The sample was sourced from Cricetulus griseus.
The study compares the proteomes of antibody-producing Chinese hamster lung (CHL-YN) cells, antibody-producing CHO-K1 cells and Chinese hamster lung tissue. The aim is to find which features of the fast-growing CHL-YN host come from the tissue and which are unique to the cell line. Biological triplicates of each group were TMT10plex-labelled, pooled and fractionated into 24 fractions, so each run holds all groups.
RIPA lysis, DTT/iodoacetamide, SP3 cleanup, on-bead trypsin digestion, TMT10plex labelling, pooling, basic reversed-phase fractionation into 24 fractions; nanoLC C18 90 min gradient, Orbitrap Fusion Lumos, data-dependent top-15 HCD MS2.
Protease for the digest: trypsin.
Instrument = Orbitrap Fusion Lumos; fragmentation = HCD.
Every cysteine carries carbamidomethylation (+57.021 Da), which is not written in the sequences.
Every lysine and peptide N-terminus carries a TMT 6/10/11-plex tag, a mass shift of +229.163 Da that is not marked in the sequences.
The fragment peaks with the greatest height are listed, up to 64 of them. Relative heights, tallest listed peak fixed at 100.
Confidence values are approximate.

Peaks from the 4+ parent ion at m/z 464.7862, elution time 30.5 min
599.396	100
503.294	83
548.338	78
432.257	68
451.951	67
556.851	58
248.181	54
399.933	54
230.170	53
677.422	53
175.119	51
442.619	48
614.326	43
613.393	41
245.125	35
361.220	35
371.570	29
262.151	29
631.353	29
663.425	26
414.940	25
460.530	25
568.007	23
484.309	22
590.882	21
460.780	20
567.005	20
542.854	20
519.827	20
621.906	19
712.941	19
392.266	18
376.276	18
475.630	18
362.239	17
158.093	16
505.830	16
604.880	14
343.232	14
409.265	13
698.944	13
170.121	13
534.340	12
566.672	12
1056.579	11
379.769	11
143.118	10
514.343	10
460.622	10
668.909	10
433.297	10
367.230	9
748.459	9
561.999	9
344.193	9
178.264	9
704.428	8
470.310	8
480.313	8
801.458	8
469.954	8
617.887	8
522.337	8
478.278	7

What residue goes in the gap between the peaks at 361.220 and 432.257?
Gap: 71.037 | Match: alanine (A) | Residue mass: 71.037

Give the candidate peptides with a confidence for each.
GKRPSAGLQAAVSR
Confidence: 99%
Next best: none found

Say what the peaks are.
y1-NH3 = 158.093; y1 = 175.119; intact tag = 230.170; y2-NH3 = 245.125; y2 = 262.151; y3-NH3 = 344.193; y3 = 361.220; b7³⁺ = 371.570; b3-NH3²⁺ = 392.266; b8³⁺ = 409.265; y4 = 432.257; b9³⁺ = 451.951; p-NH3⁴⁺ = 460.530; p-NH3⁴⁺ iso1 = 460.780; b10³⁺ = 475.630; b5-NH3²⁺ = 484.309; y5 = 503.294; b6-NH3²⁺ = 519.827; b7-NH3²⁺ = 548.338; b7²⁺ = 556.851; b8-NH3²⁺ = 604.880; b8²⁺ = 613.393; y6-NH3 = 614.326; y6 = 631.353; b9-NH3²⁺ = 668.909; b9²⁺ = 677.422; b10-NH3²⁺ = 704.428; b10²⁺ = 712.941; b11²⁺ = 748.459; y8 = 801.458; y11 = 1056.579

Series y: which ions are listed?
y1, y2, y3, y4, y5, y6, y8 and y11.

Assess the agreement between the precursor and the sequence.
The mass error is 0.0 ppm, as the calculated m/z is 464.7862.

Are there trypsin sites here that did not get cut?
Yes; the enzyme missed 1, after K2.

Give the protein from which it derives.
Small ribosomal subunit protein mS31 (Mrps31, A0A061IIF5), residues 113 to 126 (not unique: other genes encoding it, 1).